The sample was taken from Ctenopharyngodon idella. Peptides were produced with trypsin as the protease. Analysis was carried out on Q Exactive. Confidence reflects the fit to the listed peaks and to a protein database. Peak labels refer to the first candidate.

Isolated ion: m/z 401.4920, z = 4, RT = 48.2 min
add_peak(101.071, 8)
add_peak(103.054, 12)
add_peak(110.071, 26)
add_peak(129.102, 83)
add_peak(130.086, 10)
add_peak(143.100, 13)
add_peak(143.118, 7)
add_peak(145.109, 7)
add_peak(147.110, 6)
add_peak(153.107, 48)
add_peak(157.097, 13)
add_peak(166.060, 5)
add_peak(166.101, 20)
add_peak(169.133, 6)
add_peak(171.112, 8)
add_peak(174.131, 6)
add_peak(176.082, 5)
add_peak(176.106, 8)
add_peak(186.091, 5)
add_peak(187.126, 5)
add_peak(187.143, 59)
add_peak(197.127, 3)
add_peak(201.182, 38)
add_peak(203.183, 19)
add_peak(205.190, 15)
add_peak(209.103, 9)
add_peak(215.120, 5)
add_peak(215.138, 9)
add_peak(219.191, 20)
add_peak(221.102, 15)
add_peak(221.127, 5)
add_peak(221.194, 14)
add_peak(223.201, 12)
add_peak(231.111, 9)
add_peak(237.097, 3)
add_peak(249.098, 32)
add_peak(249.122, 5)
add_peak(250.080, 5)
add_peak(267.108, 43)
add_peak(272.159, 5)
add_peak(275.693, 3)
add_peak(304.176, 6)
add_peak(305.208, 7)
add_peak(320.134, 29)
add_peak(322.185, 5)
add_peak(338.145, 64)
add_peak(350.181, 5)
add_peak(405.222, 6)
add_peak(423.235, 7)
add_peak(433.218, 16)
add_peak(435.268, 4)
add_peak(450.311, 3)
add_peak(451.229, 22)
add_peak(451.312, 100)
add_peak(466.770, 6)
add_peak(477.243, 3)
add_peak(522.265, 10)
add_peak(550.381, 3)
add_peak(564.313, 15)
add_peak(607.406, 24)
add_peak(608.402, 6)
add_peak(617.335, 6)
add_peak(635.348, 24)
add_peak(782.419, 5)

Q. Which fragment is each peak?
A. imm(H) 110.071 | int(GV-CO) 129.102 | int(LG-CO) 143.118 | int(GV) 157.097 | int(LG) 171.112 | int(TL-CO) 187.143 | int(TL-H2O) 197.127 | int(HA) 209.103 | int(TL) 215.138 | int(FT-CO) 221.127 | int(FT-H2O) 231.111 | b2-H2O 249.098 | int(FT) 249.122 | b2 267.108 | int(TLG) 272.159 | y2²⁺ 275.693 | b3-H2O 320.134 | int(HAL) 322.185 | b3 338.145 | a4 423.235 | b4-H2O 433.218 | int(HALL) 435.268 | b4 451.229 | y1 451.312 | y2 550.381 | b5 564.313 | y3 607.406 | b6-H2O 617.335 | b6 635.348 | b7 782.419

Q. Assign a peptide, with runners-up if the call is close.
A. EHALLAFTLGVK(+304.21) (99%)

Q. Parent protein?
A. Elongation factor 1-alpha (EF-1a, F8QMS8), residues 122 to 133.

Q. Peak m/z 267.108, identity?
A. The ion b2 accounts for m/z 267.108: the first 2 residues (EH), charge 1+.